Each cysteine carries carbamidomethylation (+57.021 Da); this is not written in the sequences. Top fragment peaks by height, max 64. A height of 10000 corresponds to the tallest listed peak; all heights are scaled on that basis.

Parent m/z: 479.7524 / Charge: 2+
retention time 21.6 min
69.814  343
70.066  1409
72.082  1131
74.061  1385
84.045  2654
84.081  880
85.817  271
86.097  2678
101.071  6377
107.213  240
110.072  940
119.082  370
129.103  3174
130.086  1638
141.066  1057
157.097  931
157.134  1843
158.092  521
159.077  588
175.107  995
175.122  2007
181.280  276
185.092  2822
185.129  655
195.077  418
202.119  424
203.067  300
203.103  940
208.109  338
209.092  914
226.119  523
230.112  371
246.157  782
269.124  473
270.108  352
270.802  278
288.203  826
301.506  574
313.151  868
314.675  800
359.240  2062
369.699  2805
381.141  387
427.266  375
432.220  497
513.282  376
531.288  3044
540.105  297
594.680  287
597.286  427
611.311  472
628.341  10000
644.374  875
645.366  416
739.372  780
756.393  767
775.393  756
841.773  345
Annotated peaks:
70.07	P immonium
74.06	a1
84.05	Q-NH3 immonium
86.10	L/I immonium
101.07	Q immonium
157.13	int AL-CO
158.09	y1-NH3
175.11	a2
175.12	y1
185.09	b2-H2O
185.13	int AL
202.12	int TQ-CO
203.10	b2
226.12	int QP
230.11	int TQ
270.11	int PGD
288.20	y2
313.15	b3-H2O
314.68	y6(2+)
359.24	y3
369.70	y7-H2O(2+)
513.28	y5-H2O
531.29	y5
611.31	y6-NH3
628.34	y6
739.37	y7-NH3
756.39	y7
Match: TTQPGDALR
Certainty: very high, 99%
Other contenders: none close
Formula: C39H67N13O15 | Calculated mass: 957.4880 Da | Mass error: +2.4 ppm | Matched intensity: 70% | Bonds covered: 6 of 8 | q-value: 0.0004 | Organism: Streptomyces peucetius | Measured neutral mass: 957.490 Da | Order taken from the database: G5-D6

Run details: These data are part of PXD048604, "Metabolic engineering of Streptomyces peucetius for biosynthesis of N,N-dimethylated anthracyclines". Source species: Streptomyces peucetius subsp. caesius. Protein cleavage by trypsin. Acquired on Q Exactive HF with HCD.